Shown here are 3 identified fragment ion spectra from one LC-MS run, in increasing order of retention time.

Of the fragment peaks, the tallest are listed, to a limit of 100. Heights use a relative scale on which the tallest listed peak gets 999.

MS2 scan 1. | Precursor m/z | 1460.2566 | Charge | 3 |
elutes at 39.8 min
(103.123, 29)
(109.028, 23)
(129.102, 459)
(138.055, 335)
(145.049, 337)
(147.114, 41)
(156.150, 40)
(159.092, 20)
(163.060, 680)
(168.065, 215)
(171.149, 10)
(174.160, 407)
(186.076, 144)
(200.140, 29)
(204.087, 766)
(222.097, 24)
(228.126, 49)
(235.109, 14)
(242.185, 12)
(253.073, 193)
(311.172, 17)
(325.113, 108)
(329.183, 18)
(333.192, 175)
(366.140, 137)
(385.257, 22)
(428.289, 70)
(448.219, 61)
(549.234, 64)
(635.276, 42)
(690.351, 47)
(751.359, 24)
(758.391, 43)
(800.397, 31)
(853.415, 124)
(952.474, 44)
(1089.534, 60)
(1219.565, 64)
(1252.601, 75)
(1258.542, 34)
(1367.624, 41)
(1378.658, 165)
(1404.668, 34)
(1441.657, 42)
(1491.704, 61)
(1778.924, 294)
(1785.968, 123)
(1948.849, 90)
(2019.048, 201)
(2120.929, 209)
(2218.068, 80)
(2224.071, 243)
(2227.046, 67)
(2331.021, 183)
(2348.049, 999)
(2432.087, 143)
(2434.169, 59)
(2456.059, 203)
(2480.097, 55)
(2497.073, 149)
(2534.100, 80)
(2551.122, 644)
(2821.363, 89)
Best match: N(HexNAc6Hex5)LTATSYDDDYHVYEIDWK at M+2
Match probability: 0.90
Precursor neutral mass: 4377.748 Da (M+2 peak)
Interpreted peaks:
ion	m/z
y1-18	129.102
oxonium HexNAc fragment	138.055
y1	147.114
imm W	159.092
oxonium HexNAc-2H2O	168.065
oxonium HexNAc-H2O	186.076
a2	200.140
oxonium HexNAc	204.087
b3-18	311.172
b3	329.183
y2	333.192
oxonium HexHexNAc	366.140
y3	448.219
y5	690.351
b7	751.359
y6	853.415
y7	952.474
y8	1089.534
y9	1252.601
y10	1367.624
y15	1948.849
y17	2120.929
Y0	2348.049
Y1	2551.122

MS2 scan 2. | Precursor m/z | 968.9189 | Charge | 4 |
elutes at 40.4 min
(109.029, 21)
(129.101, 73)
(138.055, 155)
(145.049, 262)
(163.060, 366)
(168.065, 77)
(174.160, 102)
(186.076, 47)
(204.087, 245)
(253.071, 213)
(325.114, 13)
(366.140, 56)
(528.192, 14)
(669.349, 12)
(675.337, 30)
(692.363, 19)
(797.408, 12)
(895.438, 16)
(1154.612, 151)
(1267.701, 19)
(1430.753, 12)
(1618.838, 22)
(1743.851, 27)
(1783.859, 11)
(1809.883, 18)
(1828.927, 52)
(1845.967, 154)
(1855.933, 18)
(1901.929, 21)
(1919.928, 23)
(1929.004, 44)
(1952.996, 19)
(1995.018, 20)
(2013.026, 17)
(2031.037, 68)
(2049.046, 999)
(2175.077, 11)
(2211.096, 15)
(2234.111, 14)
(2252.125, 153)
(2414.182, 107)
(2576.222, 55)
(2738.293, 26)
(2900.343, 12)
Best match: LN(HexNAc2Hex10)TSYIPFLQHTFHK
Match probability: 0.90
Precursor neutral mass: 3871.646 Da
Interpreted peaks:
ion	m/z
y1-18	129.101
oxonium HexNAc fragment	138.055
oxonium HexNAc-2H2O	168.065
oxonium HexNAc-H2O	186.076
oxonium HexNAc	204.087
oxonium HexHexNAc	366.140
oxonium Hex2HexNAc	528.192
y5	669.349
b6-17	675.337
b6	692.363
y6	797.408
y9	1154.612
y10	1267.701
y11	1430.753
y13	1618.838
Y0	1845.967
Y1	2049.046
Y2	2252.125
Y3	2414.182
Y4	2576.222
Y5	2738.293

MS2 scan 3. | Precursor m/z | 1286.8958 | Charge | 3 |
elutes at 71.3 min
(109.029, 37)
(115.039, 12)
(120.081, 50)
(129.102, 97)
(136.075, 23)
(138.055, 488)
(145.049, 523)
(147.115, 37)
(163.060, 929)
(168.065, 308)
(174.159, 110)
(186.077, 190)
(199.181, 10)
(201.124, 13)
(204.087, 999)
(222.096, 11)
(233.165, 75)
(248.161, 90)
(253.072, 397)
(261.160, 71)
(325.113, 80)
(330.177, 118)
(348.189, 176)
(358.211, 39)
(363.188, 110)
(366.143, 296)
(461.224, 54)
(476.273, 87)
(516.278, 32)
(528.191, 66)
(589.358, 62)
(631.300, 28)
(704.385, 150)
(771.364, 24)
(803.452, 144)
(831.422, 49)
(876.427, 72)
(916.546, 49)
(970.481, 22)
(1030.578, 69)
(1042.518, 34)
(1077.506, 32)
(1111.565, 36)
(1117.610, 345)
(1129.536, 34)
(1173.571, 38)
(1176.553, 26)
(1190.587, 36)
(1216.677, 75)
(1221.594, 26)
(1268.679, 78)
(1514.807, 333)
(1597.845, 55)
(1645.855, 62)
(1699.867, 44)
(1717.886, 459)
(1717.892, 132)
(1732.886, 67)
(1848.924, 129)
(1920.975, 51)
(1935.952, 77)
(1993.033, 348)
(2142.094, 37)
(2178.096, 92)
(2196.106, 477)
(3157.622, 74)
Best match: FISMPSN(HexNAc2Hex9)VSNIVDLLDTK at M+1
Match probability: 0.90
Precursor neutral mass: 3857.666 Da (M+1 peak)
Interpreted peaks:
ion	m/z
imm F	120.081
y1-18	129.102
oxonium HexNAc fragment	138.055
y1	147.115
oxonium HexNAc-2H2O	168.065
oxonium HexNAc-H2O	186.077
int IS	201.124
oxonium HexNAc	204.087
a2	233.165
y2	248.161
b2	261.160
b3-18	330.177
b3	348.189
y3	363.188
oxonium HexHexNAc	366.143
b4-18	461.224
y4	476.273
oxonium Hex2HexNAc	528.191
y5	589.358
y6	704.385
y7	803.452
b8	876.427
y8	916.546
y9	1030.578
b10	1077.506
y10	1117.610
b11-17	1173.571
b11	1190.587
y11	1216.677
y14	1514.807
y15	1645.855
y16	1732.886
Y0	1993.033
Y1	2196.106

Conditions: Digestion enzyme: trypsin.